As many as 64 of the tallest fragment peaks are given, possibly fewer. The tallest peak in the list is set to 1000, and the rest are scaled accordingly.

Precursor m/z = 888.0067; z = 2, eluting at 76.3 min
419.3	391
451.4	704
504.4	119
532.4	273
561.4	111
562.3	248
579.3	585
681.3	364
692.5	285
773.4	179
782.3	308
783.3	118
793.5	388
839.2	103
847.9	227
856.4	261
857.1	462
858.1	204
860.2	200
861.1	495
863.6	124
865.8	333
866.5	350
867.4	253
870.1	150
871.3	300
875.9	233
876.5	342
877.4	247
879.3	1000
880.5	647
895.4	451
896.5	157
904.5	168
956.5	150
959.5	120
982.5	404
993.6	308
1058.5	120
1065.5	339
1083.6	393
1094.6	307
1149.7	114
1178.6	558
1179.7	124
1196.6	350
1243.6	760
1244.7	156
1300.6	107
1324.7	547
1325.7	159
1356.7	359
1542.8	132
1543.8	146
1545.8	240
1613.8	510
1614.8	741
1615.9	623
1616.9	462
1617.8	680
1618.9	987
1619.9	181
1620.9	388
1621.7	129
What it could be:
- (+304.21)-NIC(+45.99)TLSTIQK(+304.21), probability 0.99
Molecular formula: C64[13C]14H137N15[15N]4O22S2
Precursor error: +0.6 ppm
Matched intensity: 51%
Backbone bonds with an ion: 9 of 9
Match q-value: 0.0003
Source protein: WD repeat domain phosphoinositide-interacting protein 1 (WIPI1, Q5MNZ9)
Residues: 316-325
Ions assigned:
419.3 b1
451.4 y1
504.4 a2
532.4 b2
561.4 y2-H2O
562.3 y2-NH3
579.3 y2
681.3 b3
692.5 y3
782.3 b4
783.3 b4 13C
793.5 y4
879.3 p-H2O++
880.5 y5
895.4 b5
896.5 b5 13C
982.5 b6
993.6 y6
1065.5 b7-H2O
1083.6 b7
1094.6 y7
1178.6 b8-H2O
1179.7 b8-H2O 13C
1196.6 b8
1243.6 y8
1244.7 y8 13C
1324.7 b9
1325.7 b9 13C
1356.7 y9

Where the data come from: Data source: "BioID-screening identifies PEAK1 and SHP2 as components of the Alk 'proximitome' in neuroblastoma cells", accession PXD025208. This sample is of Homo sapiens origin. The sample: strain: neuroblastoma cell line expressing inducible ALK-BirA*; material: cells; extract: streptavidin pull-down of biotinylated proteins. Digestion enzyme: trypsin. Fragmentation was carried out by CID, with Orbitrap Fusion Lumos as the instrument. Expect fragment mass errors of up to 0.5 m/z.